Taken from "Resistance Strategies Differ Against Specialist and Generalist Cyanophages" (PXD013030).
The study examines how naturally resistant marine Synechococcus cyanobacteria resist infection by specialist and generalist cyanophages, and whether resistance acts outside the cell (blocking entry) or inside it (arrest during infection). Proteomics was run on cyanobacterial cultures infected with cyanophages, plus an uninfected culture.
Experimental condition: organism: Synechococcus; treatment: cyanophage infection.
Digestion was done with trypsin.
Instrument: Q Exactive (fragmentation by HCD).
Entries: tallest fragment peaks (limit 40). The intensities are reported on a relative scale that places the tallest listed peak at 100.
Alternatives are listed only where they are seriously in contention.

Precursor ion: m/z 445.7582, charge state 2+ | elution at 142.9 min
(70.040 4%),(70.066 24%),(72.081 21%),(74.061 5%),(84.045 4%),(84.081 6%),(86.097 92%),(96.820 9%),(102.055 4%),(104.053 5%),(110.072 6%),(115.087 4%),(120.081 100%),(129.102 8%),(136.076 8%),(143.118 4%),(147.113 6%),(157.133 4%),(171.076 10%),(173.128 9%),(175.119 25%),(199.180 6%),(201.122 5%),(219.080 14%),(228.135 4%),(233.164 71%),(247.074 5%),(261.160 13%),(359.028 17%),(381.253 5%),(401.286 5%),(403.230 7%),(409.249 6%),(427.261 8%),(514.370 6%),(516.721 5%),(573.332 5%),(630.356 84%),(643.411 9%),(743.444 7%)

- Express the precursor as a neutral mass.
  From (m/z − 1.00728) × 2 we get 889.502 Da.

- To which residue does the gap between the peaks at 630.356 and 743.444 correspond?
  Delta = 113.088; match: leucine or isoleucine (L/I) (residue mass 113.084).

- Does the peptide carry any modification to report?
  No, there is none to report.

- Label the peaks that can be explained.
  y1 +R = 175.119, y3 +LD = 403.230, y5 +GI = 573.332, y6 +G = 630.356, y7 +L = 743.444, b2 +FL = 261.160, a2 = 233.164, internal LGG = 228.135, Imm-L/I = 86.097, Imm-F = 120.081

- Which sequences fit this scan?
  FLGGILDR
Match confidence: secure
Alternative assignments: -

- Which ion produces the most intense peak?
  For m/z 120.081, the assignment is Imm-F: the immonium ion of phenylalanine.

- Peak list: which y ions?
  y1, y3, y5, y6 and y7.

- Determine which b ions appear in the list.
  b2.